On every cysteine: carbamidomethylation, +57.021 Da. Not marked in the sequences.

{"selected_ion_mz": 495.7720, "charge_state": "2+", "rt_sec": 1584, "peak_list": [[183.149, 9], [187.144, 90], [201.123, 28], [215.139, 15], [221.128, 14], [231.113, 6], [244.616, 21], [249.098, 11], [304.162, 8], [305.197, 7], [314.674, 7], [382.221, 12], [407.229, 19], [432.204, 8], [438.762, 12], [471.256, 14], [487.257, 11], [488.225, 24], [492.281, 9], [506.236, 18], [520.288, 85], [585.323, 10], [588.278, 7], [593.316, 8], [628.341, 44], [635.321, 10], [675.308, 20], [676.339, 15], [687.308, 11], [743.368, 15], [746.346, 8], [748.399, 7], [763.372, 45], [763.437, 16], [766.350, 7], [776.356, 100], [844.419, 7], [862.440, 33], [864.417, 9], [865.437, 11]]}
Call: KVQDPFTR
Estimated probability: 98%
Close rivals: none close
Mods: none
Calculated monoisotopic mass: 989.5294 Da
Precursor error: +0.0 ppm
Backbone bonds with an ion: 3 of 7
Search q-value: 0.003
Measured neutral mass: 989.529 Da
Residues the ladder does not order: Q3-D4, P5-R8
Ions assigned:
520.288 → y4
763.372 → y6
862.440 → y7
471.256 → b4
746.346 → y6-17
487.257 → prec-17^2+

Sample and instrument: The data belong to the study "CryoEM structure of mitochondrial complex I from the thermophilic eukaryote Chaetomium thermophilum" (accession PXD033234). The analysed material came from Thermochaetoides thermophila. Experimental condition: material: purified mitochondrial complex I. Enzyme: trypsin. The instrument in this experiment was Orbitrap Fusion Lumos; ions were fragmented by HCD.